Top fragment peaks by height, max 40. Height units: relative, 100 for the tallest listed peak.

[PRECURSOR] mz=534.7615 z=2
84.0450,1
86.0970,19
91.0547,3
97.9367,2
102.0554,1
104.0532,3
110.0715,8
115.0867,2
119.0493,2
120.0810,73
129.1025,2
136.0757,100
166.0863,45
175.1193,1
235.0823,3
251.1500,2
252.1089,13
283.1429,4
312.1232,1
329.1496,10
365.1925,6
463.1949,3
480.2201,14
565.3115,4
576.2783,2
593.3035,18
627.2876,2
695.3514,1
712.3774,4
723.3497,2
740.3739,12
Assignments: 86.0970: imm. L/I, 110.0715: imm. H, 120.0810: imm. F, 136.0757: imm. Y, 166.0863: y1, 235.0823: b2-NH3, 251.1500: internal HL, 252.1089: b2, 329.1496: y2, 365.1925: b3, 463.1949: b4-NH3, 480.2201: b4, 565.3115: a5, 576.2783: b5-NH3, 593.3035: b5, 712.3774: a6, 723.3497: b6-NH3, 740.3739: b6
Interpretation: NHLDIFYF (prob. 99%)
Mods: none
Molecular formula: C53H69N11O13
Theoretical neutral mass: 1067.5076 Da
Precursor mass error: +0.8 ppm
Share of listed intensity explained: 93%
Source protein: AP complex subunit beta (NEMVEDRAFT_v1g190491, A7SJK8)
Protein's organism: Nematostella vectensis
Neutral mass: 1067.508 Da
Peptide ends: one end was not made by the enzyme
Order taken from the database: N1-H2

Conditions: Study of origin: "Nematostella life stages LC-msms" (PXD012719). Organism(s): Nematostella vectensis. The proteins underwent trypsin digestion. Precursors were fragmented using HCD; instrument: Q Exactive.